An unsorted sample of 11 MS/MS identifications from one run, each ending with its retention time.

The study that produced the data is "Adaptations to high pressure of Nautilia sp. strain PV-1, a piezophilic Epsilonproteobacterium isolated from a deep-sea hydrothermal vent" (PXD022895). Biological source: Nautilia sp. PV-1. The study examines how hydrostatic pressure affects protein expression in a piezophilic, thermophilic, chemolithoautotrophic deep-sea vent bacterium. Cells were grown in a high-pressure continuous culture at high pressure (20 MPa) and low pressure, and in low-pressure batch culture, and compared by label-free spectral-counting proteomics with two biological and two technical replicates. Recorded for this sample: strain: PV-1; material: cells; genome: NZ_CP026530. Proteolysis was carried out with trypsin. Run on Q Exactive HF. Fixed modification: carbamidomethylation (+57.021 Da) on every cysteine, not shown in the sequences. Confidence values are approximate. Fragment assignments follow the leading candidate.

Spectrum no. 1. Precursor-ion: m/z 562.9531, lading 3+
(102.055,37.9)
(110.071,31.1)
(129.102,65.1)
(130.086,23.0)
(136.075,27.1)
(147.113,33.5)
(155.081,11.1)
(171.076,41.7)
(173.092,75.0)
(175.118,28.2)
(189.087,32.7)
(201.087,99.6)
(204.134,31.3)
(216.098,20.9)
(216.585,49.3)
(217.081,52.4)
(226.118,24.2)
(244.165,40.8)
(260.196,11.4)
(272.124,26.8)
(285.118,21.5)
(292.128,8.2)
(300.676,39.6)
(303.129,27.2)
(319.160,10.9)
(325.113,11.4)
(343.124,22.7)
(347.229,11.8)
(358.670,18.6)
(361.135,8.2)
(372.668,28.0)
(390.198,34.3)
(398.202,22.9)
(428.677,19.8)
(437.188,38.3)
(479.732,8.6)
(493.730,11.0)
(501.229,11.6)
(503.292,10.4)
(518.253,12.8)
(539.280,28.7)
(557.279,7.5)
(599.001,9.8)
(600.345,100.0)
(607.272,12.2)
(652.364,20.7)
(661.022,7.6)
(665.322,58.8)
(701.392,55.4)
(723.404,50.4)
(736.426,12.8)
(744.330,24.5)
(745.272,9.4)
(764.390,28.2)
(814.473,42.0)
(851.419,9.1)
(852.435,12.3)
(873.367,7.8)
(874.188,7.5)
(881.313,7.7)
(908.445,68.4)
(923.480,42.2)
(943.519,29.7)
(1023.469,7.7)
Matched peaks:
mz,ion
102.055,imm(E)
110.071,imm(H)
136.075,imm(Y)
175.118,y1
300.676,y5^2
372.668,b6^2
428.677,b7-NH3^2
437.188,b7^2
493.730,b8^2
503.292,y4
557.279,p-NH3^3
600.345,y5
607.272,b5
701.392,y6
744.330,b6
814.473,y7
873.367,b7
943.519,y8
Candidate peptides:
- KGEEYHEITPQVTR | 99%
Elution time: 47.5 minutes

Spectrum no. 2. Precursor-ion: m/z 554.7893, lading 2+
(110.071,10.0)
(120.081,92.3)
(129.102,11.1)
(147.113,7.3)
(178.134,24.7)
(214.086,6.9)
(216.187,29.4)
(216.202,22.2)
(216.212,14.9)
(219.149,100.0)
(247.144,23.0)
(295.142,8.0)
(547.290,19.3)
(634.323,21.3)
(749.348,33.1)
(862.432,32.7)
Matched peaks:
mz,ion
120.081,imm(F)
129.102,y1-H2O
147.113,y1
219.149,a2
247.144,b2
547.290,y5
634.323,y6
749.348,y7
862.432,y8
Candidate peptides:
- VFLDSPMATK | 99%
Elution time: 85.8 minutes

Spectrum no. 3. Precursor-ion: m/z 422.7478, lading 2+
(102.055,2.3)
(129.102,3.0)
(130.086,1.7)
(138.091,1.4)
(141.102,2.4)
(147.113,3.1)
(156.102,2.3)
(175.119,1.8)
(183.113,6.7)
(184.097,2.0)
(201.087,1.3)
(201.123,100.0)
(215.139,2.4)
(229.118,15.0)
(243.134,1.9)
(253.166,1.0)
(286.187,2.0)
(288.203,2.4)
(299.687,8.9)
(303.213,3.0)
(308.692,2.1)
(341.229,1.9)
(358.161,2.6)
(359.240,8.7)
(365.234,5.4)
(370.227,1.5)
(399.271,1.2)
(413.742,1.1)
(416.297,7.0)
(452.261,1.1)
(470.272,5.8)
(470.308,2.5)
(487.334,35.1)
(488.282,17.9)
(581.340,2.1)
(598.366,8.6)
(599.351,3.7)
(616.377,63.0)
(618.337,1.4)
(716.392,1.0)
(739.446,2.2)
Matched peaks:
mz,ion
102.055,imm(E)
129.102,y1-H2O
130.086,y1-NH3
147.113,y1
201.087,int(EA)
201.123,a2
215.139,int(LE-CO)
229.118,b2
243.134,int(LE)
286.187,y2-NH3
299.687,y5-H2O^2
303.213,y2
308.692,y5^2
341.229,int(ALR)
358.161,b3
365.234,y6^2
399.271,y3-NH3
413.742,p-H2O^2
416.297,y3
470.272,int(EALR)
470.308,y4-NH3
487.334,y4
598.366,y5-H2O
599.351,y5-NH3
616.377,y5
Candidate peptides:
- DLEALRK | 99%
Elution time: 42.8 minutes

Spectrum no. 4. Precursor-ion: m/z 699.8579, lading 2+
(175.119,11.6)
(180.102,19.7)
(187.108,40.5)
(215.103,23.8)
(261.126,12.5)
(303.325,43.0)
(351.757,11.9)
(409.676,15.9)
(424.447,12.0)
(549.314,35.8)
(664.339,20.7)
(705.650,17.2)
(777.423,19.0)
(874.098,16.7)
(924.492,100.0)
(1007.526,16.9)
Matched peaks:
mz,ion
175.119,y1
187.108,a2
215.103,b2
261.126,int(LM(ox))
549.314,y4
664.339,y5
777.423,y6
924.492,y7
1007.526,y8-CH4SO
Candidate peptides:
- DVLM(ox)FIDNIFR | 99%
Elution time: 164.2 minutes

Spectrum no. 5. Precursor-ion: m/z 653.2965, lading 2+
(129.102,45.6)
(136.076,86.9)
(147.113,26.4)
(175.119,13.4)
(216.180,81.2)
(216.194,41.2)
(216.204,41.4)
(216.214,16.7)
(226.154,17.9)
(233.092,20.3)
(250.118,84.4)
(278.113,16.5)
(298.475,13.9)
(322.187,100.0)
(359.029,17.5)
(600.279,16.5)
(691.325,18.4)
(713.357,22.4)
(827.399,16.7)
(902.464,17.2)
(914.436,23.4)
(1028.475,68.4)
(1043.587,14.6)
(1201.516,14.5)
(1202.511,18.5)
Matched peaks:
mz,ion
136.076,imm(Y)
175.119,y1
250.118,a2
278.113,b2
322.187,y2
600.279,y4
713.357,y5
827.399,y6
914.436,y7
1028.475,y8
Candidate peptides:
- NYNSNIYDFR | 99%
Elution time: 83.5 minutes

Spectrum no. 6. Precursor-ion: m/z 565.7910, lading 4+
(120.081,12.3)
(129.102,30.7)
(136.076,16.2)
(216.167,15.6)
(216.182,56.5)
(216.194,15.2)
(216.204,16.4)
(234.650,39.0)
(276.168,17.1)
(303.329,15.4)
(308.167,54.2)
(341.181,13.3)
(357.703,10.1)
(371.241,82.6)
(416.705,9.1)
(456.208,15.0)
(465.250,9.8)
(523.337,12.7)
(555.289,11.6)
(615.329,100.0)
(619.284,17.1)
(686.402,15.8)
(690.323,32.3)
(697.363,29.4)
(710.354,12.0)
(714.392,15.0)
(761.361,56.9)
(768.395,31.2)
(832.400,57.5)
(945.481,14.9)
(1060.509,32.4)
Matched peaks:
mz,ion
129.102,y1-H2O
234.650,b4^2
308.167,b5^2
357.703,b6^2
371.241,b3
416.705,y8^2
465.250,b8^2
555.289,y5-CH4SO
615.329,b5
619.284,y5
686.402,a6
690.323,y6
697.363,b6-NH3
714.392,b6
761.361,y7
768.395,y8-CH4SO
832.400,y8
945.481,y9
1060.509,y10
Candidate peptides:
- TRIPM(ox)VQSGTIDIAAASM(ox)THK | 99%
Elution time: 86.0 minutes

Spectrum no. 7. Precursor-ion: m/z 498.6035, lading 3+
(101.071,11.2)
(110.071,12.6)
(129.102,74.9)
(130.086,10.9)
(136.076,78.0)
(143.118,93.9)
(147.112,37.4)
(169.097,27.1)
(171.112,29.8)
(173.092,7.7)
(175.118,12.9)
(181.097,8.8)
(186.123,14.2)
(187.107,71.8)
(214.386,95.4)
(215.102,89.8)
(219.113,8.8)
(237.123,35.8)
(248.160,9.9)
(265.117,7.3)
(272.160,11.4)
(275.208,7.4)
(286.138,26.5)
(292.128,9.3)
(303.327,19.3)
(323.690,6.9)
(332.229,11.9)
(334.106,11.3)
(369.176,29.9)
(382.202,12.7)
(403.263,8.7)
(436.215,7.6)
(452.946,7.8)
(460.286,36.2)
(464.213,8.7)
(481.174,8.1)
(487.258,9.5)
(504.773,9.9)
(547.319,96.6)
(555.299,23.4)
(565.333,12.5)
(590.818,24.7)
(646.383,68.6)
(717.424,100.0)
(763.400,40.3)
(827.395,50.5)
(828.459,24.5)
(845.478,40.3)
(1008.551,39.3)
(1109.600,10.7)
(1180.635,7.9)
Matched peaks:
mz,ion
101.071,imm(Q)
129.102,y1-H2O
130.086,y1-NH3
136.076,imm(Y)
143.118,int(VA-CO)
147.112,y1
171.112,int(VA)
173.092,int(AT)
186.123,int(GK)
187.107,a2
215.102,b2
237.123,int(TY-CO)
265.117,int(TY)
272.160,int(VAT)
275.208,y2
286.138,int(DVA)
292.128,int(YQ)
332.229,y3
403.263,y4
460.286,y5
464.213,int(ATYQ)
504.773,y10^2
547.319,y6
555.299,y11^2
590.818,y12^2
646.383,y7
717.424,y8
828.459,y9-NH3
845.478,y9
1008.551,y10
1109.600,y11
1180.635,y12
Candidate peptides:
- VDVATYQAVSGAGKK | 99%
Elution time: 53.2 minutes

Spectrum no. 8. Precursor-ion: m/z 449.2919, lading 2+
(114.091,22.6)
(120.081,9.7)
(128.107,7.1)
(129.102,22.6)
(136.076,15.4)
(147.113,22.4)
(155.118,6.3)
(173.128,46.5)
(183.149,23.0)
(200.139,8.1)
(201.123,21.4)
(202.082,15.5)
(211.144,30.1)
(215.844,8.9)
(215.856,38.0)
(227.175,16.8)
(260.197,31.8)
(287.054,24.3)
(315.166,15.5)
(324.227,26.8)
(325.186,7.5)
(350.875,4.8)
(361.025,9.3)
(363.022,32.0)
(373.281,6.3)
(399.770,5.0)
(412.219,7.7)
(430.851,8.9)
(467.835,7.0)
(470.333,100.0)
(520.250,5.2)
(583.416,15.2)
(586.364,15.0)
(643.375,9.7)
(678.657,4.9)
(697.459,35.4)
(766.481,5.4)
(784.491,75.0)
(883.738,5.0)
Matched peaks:
mz,ion
129.102,y1-H2O
147.113,y1
173.128,a2
183.149,int(LP-CO)
201.123,b2
202.082,int(SN)
211.144,int(LP)
227.175,int(IL)
260.197,y2
315.166,b3
324.227,int(LPI)
325.186,int(NLP)
373.281,y3
412.219,int(SNLP)
470.333,y4
583.416,y5
697.459,y6
766.481,y7-H2O
784.491,y7
Candidate peptides:
- LSNLPILK | 99%
Elution time: 101.5 minutes

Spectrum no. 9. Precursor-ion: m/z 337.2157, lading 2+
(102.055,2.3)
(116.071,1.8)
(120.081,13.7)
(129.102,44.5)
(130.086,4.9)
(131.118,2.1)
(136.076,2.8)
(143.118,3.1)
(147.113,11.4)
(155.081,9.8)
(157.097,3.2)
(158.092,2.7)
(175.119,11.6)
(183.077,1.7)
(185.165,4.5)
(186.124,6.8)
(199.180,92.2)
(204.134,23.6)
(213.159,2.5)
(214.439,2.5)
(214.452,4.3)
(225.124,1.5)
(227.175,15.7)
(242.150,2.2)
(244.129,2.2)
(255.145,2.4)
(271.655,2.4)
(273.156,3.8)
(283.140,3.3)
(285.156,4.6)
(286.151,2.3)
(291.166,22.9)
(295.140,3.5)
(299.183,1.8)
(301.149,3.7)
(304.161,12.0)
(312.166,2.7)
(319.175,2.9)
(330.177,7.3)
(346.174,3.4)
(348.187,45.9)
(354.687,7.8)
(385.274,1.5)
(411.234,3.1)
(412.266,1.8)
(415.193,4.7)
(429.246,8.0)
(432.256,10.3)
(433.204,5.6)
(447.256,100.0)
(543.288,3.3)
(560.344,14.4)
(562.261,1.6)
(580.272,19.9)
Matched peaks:
mz,ion
129.102,y1-H2O
130.086,y1-NH3
147.113,y1
157.097,int(VG)
185.165,int(IV-CO)
186.124,y2-H2O
199.180,a2
204.134,y2
213.159,int(IV)
227.175,b2
244.129,int(VGS)
273.156,y3-H2O
291.166,y3
301.149,int(VGSG)
330.177,y4-H2O
348.187,y4
429.246,y5-H2O
447.256,y5
560.344,y6
Candidate peptides:
- LIVGSGK | 99%
Elution time: 38.6 minutes

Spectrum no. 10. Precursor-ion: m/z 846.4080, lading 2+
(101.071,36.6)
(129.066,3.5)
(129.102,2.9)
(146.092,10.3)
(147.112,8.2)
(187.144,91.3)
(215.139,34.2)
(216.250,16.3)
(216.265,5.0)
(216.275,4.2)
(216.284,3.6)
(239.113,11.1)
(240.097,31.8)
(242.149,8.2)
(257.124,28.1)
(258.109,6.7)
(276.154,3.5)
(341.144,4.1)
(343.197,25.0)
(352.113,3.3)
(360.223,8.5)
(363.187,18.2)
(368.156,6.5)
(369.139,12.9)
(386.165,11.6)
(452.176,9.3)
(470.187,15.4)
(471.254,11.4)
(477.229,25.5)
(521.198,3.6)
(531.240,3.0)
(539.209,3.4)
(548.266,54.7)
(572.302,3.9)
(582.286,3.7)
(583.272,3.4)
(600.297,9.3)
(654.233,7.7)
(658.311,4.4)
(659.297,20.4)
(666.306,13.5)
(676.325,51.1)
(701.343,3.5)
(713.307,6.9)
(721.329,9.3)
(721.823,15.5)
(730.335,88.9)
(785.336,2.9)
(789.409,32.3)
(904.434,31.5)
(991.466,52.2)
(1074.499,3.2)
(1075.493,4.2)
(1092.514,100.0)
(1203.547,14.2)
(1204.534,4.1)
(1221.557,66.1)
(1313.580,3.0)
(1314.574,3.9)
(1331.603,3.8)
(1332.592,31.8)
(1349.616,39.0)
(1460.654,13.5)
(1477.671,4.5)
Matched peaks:
mz,ion
101.071,imm(Q)
129.102,y1-H2O
147.112,y1
187.144,a2
215.139,b2
240.097,int(QE-H2O)
242.149,int(LQ)
257.124,int(QQ)
258.109,int(QE)
343.197,b3
368.156,int(QQE-H2O)
386.165,int(QQE)
471.254,b4
572.302,a5
582.286,b5-H2O
583.272,b5-NH3
600.297,b5
666.306,y12-H2O^2
701.343,b6
730.335,y13-H2O^2
904.434,y8
991.466,y9
1074.499,y10-H2O
1075.493,y10-NH3
1092.514,y10
1203.547,y11-H2O
1204.534,y11-NH3
1221.557,y11
1331.603,y12-H2O
1332.592,y12-NH3
1349.616,y12
1460.654,y13-NH3
1477.671,y13
Candidate peptides:
- TLQQETSEIQANSDK | 99%
Elution time: 51.0 minutes

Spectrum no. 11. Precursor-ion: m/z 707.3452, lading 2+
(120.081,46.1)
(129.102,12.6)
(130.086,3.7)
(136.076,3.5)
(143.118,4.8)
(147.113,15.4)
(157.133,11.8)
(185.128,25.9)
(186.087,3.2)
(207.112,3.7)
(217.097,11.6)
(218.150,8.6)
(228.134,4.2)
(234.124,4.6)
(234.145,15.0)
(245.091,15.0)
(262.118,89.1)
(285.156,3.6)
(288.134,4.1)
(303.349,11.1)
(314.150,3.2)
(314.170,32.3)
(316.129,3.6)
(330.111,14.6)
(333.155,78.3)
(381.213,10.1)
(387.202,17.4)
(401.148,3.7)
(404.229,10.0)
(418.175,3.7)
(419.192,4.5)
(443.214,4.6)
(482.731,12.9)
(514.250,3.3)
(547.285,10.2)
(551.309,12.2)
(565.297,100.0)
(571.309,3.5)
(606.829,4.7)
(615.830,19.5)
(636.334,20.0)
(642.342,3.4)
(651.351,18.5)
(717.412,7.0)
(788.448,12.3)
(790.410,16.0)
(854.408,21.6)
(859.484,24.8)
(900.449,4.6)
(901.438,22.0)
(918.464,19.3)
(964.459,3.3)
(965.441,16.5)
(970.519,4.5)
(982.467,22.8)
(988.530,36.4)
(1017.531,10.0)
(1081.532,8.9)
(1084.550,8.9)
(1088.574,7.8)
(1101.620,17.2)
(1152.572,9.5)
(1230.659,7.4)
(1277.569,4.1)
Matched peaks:
mz,ion
120.081,imm(F)
129.102,y1-H2O
130.086,y1-NH3
147.113,y1
186.087,int(NA)
228.134,int(VQ)
234.124,a2
234.145,y2
245.091,b2-NH3
262.118,b2
285.156,int(NAV)
316.129,b3-NH3
333.155,b3
381.213,y3
418.175,int(QM(ox)AA)
419.192,y8-NH3^2
482.731,y9-H2O^2
547.285,y5-H2O
565.297,y5
636.334,y6
790.410,y8-CH4SO
854.408,y8
918.464,y9-CH4SO
964.459,y9-H2O
965.441,y9-NH3
982.467,y9
1017.531,y10-CH4SO
1081.532,y10
1088.574,y11-CH4SO
1152.572,y11
Candidate peptides:
- FNAVQM(ox)AAPSFSK | 99%
Probably mixed in: LAEIEAAKEELAK/2 at m/z 707.89, with b2 185.128, y2 218.150, b3 314.170, y6 717.412, y7 788.448, y8 859.484, y9 988.530, b10 1084.550, y10 1101.620, y11 1230.659
Elution time: 75.8 minutes